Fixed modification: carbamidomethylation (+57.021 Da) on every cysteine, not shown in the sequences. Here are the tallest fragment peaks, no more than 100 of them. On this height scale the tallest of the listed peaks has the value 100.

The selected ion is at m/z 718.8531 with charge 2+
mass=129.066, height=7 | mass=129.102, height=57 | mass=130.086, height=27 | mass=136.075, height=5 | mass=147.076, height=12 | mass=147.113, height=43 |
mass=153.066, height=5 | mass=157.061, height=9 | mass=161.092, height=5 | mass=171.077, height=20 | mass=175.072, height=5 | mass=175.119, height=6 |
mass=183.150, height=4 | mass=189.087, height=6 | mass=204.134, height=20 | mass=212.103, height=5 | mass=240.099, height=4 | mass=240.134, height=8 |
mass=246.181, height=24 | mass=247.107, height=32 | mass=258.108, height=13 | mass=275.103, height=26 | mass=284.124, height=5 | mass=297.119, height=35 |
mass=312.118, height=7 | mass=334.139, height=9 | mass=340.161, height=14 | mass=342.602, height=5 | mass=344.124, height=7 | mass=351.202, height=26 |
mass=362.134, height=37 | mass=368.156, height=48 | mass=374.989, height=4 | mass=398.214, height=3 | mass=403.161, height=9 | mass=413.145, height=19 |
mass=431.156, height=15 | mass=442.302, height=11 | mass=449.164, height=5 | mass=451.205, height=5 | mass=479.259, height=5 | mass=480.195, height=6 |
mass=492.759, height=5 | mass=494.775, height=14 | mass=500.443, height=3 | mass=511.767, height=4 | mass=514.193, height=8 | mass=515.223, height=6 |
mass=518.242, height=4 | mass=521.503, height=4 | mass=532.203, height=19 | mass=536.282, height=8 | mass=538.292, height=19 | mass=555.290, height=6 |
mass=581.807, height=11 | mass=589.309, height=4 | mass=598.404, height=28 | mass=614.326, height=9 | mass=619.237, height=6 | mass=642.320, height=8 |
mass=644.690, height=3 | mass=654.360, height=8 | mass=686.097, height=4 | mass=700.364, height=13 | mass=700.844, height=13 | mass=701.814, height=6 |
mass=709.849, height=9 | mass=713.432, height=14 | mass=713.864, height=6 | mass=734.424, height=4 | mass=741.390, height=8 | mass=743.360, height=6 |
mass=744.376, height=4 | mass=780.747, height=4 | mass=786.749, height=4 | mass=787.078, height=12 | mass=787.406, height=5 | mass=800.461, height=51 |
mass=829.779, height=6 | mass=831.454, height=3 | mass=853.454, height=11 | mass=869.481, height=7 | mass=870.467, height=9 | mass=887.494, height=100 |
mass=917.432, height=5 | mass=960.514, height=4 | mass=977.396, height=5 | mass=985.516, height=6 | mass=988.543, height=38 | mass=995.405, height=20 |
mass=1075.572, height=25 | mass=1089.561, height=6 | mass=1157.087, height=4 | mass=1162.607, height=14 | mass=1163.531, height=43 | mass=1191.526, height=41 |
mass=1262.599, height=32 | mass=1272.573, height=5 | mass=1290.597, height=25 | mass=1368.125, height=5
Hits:
1) [-17.0265]-QYSSTSSDRPVVK: 99%
Molecular formula: C61H97N17O23
Precursor error: -1.9 ppm
Bond coverage: 10 of 12
Protein match: Hepatic and glial cell adhesion molecule (HEPACAM, Q14CZ8)
Residues: 56-68
Organism: Homo sapiens
Order not fixed by the main ion series: Q1-Y2, P10-V11
Peak identities: 147.113 -> y1 | 246.181 -> y2 | 442.302 -> y4 | 598.404 -> y5 | 713.432 -> y6 | 800.461 -> y7 | 887.494 -> y8 | 988.543 -> y9 | 494.775 -> y9++ | 1075.572 -> y10 | 538.292 -> y10++ | 1162.607 -> y11 | 581.807 -> y11++ | 275.103 -> b2 | 362.134 -> b3 | 449.164 -> b4 | 995.405 -> b9 | 1191.526 -> b11 | 1290.597 -> b12 | 129.102 -> y1-H2O | 130.086 -> y1-NH3 | 869.481 -> y8-H2O | 870.467 -> y8-NH3 | 344.124 -> b3-H2O | 431.156 -> b4-H2O | 532.203 -> b5-H2O | 619.237 -> b6-H2O | 977.396 -> b9-H2O | 1272.573 -> b12-H2O | 247.107 -> a2 | 334.139 -> a3 | 1163.531 -> a11 | 1262.599 -> a12 | 709.849 -> prec-H2O++ | 147.076 -> internal SS-CO | 157.061 -> internal SS-H2O | 161.092 -> internal ST-CO | 171.077 -> internal ST-H2O | 175.072 -> internal SS | 189.087 -> internal ST | 136.075 -> imm Y

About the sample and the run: The sample analysed here came from Homo sapiens. Experimental condition: clinical group: histologically normal; time: adult; material: frontal cortex; extract: basic reversed-phase peptide fractionation; method: basic reversed-phase fractionation, LTQ Orbitrap Elite; fraction: 06. The technique used to fragment the peptides was HCD.